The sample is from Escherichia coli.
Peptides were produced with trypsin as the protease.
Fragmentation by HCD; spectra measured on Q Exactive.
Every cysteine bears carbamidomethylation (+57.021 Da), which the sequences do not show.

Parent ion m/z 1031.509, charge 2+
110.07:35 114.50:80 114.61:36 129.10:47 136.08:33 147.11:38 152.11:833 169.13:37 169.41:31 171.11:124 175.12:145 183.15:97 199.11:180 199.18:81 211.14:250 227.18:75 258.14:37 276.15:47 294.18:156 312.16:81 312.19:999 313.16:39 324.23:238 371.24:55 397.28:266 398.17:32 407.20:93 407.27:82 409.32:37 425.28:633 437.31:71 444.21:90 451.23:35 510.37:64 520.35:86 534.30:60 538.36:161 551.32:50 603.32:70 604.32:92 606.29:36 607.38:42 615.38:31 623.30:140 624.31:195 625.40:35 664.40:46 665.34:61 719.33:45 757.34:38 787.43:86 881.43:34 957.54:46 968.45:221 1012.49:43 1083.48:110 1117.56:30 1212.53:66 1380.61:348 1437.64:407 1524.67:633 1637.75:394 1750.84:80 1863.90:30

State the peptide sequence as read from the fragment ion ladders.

The precursor ion (m/z 1031.509, charge 2+) has a neutral mass of 2061.003 Da.

The y series is read from the C-terminus and starts from water plus a proton (19.018):
y1 175.12: +156.10 = R
y? 371.24: +196.12 = a gap (could be P + V, in either order)
y? 534.30: +163.06 = Y
y? 665.34: +131.04 = M
y? 881.43: +216.09 = a gap (could be D + T, or E + S, in either order)
y? 968.45: +87.02 = S
y? 1083.48: +115.03 = D
y? 1212.53: +129.05 = E
y? 1380.61: +168.08 = a gap (could be A + P, in either order)
y? 1437.64: +57.03 = G
y? 1524.67: +87.03 = S
y? 1637.75: +113.08 = L/I
y? 1750.84: +113.09 = L/I
Whole peptide (MH+) minus the last y ion: 311.17 = a gap of unknown composition

b series read N-terminus first; origin at a proton (1.007):
b2 199.11: +198.10 = a gap (could be P + T, in either order)
b3 312.19: +113.08 = L/I
b4 425.28: +113.09 = L/I
b5 538.36: +113.08 = L/I
b6 625.40: +87.04 = S

That gives [gap 198.10]LLLSG[gap 168.08]EDS[gap 216.09]MY[gap 196.12]R; these steps do not settle the rest. Any L could be I.

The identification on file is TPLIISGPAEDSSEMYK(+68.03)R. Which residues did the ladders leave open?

The gap of 198.10 is TP, calculated 198.100.
The gap of 168.08 is PA, calculated 168.090.
The gap of 216.09 is SE, calculated 216.075.
The gap of 196.12 is K(+68.03), calculated 196.121.
Calculated mass 2061.009 Da; observed 2061.003 Da.

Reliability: 99%
Marked peaks:
Y immonium: 136.08
a2: 171.11
y1: 175.12
int(PL-28): 183.15
b2: 199.11
int(LI-28): 199.18
int(PL): 211.14
int(LI): 227.18
int(ISG): 258.14
b3-18: 294.18
b3: 312.19
int(PLI): 324.23
y2: 371.24
a4: 397.28
b4-18: 407.27
b4: 425.28
int(PLII): 437.31
a5: 510.37
b5-18: 520.35
y3: 534.30
b5: 538.36
b6-18: 607.38
b6: 625.40
b7-18: 664.40
y4: 665.34
y12(2+): 719.33
y6: 881.43
y7: 968.45
y8: 1083.48
y9: 1212.53
y11: 1380.61
y12: 1437.64
y13: 1524.67
y14: 1637.75
y15: 1750.84
y16: 1863.90